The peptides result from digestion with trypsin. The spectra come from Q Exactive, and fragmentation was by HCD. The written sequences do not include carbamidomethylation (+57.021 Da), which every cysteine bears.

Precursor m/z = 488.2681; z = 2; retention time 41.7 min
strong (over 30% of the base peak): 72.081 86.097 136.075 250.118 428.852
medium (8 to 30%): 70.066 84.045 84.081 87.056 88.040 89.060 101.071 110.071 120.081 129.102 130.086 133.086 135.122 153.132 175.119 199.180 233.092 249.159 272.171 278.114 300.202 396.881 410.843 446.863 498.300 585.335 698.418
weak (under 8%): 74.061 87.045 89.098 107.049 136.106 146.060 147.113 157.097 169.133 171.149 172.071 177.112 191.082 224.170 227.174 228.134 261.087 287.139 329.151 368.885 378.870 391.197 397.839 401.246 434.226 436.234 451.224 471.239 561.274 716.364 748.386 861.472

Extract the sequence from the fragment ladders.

The precursor appears at m/z 488.2681 with charge 2+; its neutral mass is 974.522 Da.

In the y series, reading runs from the C-terminus and begins at water plus a proton (19.018):
y1 153.132: +134.114 = K(+6.02)
y2 300.202: +147.070 = F
y3 401.246: +101.044 = T
y4 498.300: +97.054 = P
y5 585.335: +87.035 = S
y6 698.418: +113.083 = L/I
y7 861.472: +163.054 = Y
From the final y ion to the whole peptide (MH+): 114.06 = N

Take a proton (1.007) as the start and read the b series from the N-terminus:
b2 278.114: +277.107 = a mass that would fit N + Y
b3 391.197: +113.083 = L/I

The peptide that matches is NYLSPTFK(+6), with a calculated mass of 974.517 Da. Note that the steps do not separate L from I.

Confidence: firm
Matched peaks: Imm-P = 70.066 | Imm-T = 74.061 | Imm-L/I = 86.097 | a1+ = 87.056 | Imm-F = 120.081 | y1-H2O+ = 135.122 | Imm-Y = 136.075 | y1-NH3+ = 136.106 | y1+ = 153.132 | a2+ = 250.118 | b2-NH3+ = 261.087 | b2+ = 278.114 | y2+ = 300.202 | b3+ = 391.197 | y3+ = 401.246 | y4+ = 498.300 | y5+ = 585.335 | y6+ = 698.418 | y7+ = 861.472